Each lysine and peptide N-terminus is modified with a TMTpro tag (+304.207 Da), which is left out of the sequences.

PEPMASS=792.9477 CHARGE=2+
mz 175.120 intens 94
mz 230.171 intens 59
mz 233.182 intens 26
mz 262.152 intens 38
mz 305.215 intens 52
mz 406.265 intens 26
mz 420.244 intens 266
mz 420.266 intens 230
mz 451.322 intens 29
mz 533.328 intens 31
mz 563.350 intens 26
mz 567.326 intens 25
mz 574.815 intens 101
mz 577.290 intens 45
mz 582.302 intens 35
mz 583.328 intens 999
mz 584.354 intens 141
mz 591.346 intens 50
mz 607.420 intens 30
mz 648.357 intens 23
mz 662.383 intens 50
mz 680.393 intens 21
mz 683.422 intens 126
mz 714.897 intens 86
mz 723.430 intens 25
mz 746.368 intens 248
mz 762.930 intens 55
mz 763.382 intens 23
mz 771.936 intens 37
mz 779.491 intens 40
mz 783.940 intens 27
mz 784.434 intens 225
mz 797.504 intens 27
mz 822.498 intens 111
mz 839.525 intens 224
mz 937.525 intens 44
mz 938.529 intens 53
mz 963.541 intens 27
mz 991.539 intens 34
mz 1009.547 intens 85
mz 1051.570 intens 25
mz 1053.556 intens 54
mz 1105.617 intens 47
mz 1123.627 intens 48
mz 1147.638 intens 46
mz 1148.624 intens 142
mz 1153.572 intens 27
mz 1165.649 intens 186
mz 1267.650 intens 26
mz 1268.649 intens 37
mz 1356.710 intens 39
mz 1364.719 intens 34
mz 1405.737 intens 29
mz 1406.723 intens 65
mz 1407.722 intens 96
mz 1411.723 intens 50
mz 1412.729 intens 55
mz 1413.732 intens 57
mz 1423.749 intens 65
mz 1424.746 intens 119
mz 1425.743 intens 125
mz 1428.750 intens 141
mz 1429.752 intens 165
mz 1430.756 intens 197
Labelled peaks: [(583.328, "y10^2"), (420.244, "b1"), (746.368, "b4"), (420.266, "y7^2"), (784.434, "p-NH3^2"), (839.525, "y7"), (1165.649, "y10"), (1148.624, "y10-NH3"), (584.354, "y5"), (822.498, "y7-NH3"), (574.815, "y10-NH3^2"), (175.120, "y1"), (305.215, "tag ion"), (1147.638, "y10-H2O"), (937.525, "y8-NH3"), (582.302, "internal PNDVR"), (783.940, "p-H2O^2"), (567.326, "y5-NH3"), (723.430, "y6-NH3"), (1051.570, "y9-NH3")]
Putative IDs:
  DPNDVRPIQAR (confidence 0.90)
PTMs: only the fixed ones
Elemental formula: C61[13C]7H114N20[15N]2O21
Matched intensity: 56%
Backbone bonds with an ion: 4 of 10
From protein: Pinin (Pnn, O35691)
Position in protein: 33-43
Species: Mus musculus
Neutral mass: 1583.881 Da
Order not shown by the fragments: P2-D4, V5-R6, P7-A10

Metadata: Sampled organism(s): Mus musculus. The study examines how protein solubility changes in the mouse hippocampus during aging, profiling soluble and insoluble protein fractions. Samples from different ages and fractions were labelled with 18-plex TMT, pooled, and fractionated by basic pH reverse phase chromatography, so each run holds all conditions. Sample conditions: run type: fraction series; material: hippocampus; fraction: 27. The digesting enzyme was trypsin. Precursors were fragmented using HCD; instrument: Orbitrap Exploris 480.